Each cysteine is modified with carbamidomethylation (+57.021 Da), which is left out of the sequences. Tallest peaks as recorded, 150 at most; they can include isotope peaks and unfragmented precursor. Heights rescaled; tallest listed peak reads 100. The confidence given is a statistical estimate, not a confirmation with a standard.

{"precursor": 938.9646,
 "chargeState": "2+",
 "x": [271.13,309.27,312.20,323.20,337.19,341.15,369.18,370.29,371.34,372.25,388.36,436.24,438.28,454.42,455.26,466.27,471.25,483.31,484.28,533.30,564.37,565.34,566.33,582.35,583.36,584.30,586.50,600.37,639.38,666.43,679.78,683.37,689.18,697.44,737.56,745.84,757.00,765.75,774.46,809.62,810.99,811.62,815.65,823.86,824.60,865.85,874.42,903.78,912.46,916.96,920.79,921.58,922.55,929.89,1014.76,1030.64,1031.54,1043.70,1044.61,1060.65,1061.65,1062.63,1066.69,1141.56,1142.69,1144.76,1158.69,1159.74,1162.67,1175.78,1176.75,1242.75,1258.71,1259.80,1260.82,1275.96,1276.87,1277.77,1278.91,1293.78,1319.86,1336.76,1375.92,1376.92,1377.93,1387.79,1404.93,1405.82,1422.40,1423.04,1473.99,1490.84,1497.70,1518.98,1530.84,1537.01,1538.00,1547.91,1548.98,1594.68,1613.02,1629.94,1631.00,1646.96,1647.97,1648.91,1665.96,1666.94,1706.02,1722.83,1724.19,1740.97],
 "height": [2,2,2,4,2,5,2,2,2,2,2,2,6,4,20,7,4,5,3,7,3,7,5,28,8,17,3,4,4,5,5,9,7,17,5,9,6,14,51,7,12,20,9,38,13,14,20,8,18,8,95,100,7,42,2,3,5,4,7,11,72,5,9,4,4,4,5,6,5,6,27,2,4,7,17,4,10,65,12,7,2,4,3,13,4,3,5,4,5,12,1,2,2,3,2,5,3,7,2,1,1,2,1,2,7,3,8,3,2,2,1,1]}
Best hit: ETVGNVTDNK(+8)NLENEGK(+8) (prob. 0.99)
PTMs: a heavy SILAC label on K10 and a heavy SILAC label on K17
Calculated mass: 1875.9145 Da
Matched intensity: 60%
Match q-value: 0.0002
Source protein: UPF0337 protein SAV0840 (SAV0840, Q99VG5)
Annotated peaks: 323.20 y3-H2O, 341.15 y3, 438.28 y4-NH3, 455.26 y4, 483.31 b5-H2O, 582.35 b6-H2O, 584.30 y5, 600.37 b6, 683.37 b7-H2O, 689.18 y12^2, 697.44 y6, 745.84 y13^2, 765.75 y14-H2O^2, 774.46 y14^2, 811.62 y7, 823.86 y15^2, 874.42 y16^2, 912.46 b9-H2O, 929.89 p-H2O^2, 1043.70 y9-H2O, 1044.61 y9-NH3, 1061.65 y9, 1062.63 y9+i, 1066.69 b10, 1158.69 y10-H2O, 1159.74 y10-NH3, 1162.67 b11-H2O, 1176.75 y10, 1259.80 y11-H2O, 1260.82 y11-NH3, 1276.87 b12-NH3, 1277.77 y11, 1278.91 y11+i, 1293.78 b12, 1376.92 y12, 1377.93 y12+i, 1404.93 b13-H2O, 1423.04 b13, 1490.84 y13, 1518.98 b14-H2O, 1530.84 y14-NH3, 1537.01 b14, 1538.00 b14+i, 1547.91 y14, 1548.98 y14+i, 1646.96 y15, 1647.97 b15-H2O, 1665.96 b15, 1666.94 b15+i, 1706.02 b16-NH3, 1722.83 b16

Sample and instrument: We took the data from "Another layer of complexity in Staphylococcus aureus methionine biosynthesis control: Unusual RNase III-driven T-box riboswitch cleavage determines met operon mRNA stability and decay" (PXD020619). The sample analysed here came from Staphylococcus aureus subsp. aureus str. Newman. Experimental condition: strain: Newman; material: cells; medium: chemically defined medium without methionine; treatment: methionine addition after methionine deprivation; dose: 10 mM methionine. The proteins had been digested by trypsin. Fragment masses are of low resolution, good to about 0.5 m/z.